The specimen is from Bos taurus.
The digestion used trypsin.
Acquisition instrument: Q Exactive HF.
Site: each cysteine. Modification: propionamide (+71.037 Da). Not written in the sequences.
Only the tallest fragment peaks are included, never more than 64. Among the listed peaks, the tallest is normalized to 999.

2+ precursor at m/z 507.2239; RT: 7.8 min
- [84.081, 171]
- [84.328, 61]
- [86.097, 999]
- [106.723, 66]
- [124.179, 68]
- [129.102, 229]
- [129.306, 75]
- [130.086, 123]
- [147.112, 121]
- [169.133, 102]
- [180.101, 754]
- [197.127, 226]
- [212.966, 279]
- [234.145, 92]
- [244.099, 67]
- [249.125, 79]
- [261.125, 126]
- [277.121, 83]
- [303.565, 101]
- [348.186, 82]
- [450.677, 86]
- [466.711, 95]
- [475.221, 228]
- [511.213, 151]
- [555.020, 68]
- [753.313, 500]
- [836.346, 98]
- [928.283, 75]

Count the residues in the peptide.
Length: 8 residues.

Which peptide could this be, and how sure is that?
LM(+15.99)NQM(+31.99)NSK
Match probability: 90%

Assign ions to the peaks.
84.08	Imm-K-NH3
86.10	Imm-L/I
129.10	y1-H2O+
130.09	y1-NH3+
147.11	y1+
197.13	b2-CH4SO+
234.15	y2+
261.13	b2+
348.19	y3+
450.68	y7++
475.22	p-CH4SO++
511.21	y4+
753.31	y6+
836.35	y7-CH4SO+

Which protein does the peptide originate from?
Hydroxysteroid dehydrogenase-like protein 2 (HSDL2, A4FUZ6), residues 410 to 417; the same sequence is also encoded elsewhere (other genes: 1).

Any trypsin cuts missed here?
None.